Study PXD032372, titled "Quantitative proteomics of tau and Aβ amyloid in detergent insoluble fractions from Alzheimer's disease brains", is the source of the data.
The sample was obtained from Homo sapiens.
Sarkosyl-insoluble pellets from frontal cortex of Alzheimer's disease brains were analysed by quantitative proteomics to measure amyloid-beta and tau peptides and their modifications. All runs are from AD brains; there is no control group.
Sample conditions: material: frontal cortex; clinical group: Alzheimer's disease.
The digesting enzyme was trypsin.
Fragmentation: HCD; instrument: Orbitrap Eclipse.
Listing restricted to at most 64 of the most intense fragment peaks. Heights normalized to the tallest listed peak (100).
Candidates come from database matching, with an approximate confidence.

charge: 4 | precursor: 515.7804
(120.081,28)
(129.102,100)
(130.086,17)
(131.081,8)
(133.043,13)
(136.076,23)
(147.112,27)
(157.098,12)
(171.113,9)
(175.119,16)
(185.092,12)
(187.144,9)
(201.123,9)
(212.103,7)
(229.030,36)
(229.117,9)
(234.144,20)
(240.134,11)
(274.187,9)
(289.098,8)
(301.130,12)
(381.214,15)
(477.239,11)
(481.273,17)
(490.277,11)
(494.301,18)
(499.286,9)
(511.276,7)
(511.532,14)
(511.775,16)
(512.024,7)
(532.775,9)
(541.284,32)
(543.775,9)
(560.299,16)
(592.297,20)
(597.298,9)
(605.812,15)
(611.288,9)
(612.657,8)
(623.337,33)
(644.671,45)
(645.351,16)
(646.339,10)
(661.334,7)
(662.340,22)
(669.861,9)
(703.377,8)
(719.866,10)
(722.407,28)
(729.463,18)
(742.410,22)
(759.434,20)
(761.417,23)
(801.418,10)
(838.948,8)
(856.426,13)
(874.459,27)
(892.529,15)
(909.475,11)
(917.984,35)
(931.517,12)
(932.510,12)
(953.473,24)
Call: KPSASERLPDEKVELFSK
Match probability: 0.99
Runners-up: -
Calculated mass: 2059.0950 Da
Mass error: -1.2 ppm
Bonds covered: 12 of 17
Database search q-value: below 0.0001
Organism: Homo sapiens
Measured neutral mass: 2059.092 Da
Assigned peaks: y1 at 147.112; y2 at 234.144; y3 at 381.214; y4 at 494.301; y5 at 623.337; y6 at 722.407; y8++ at 490.277; y14++ at 838.948; y15++ at 874.459; y16++ at 917.984; y17+++ at 644.671; b3++ at 157.098; b10++ at 541.284; b11++ at 605.812; b12++ at 669.861; y1-H2O at 129.102; y1-NH3 at 130.086; y8-H2O++ at 481.273; y16-NH3++ at 909.475; b10-NH3++ at 532.775; b11-NH3++ at 597.298; b12-NH3++ at 661.334; precursor-H2O++++ at 511.276; precursor-NH3++++ at 511.532; int(PS) at 185.092; int(VE-CO) at 201.123; int(VE) at 229.117; imm. F at 120.081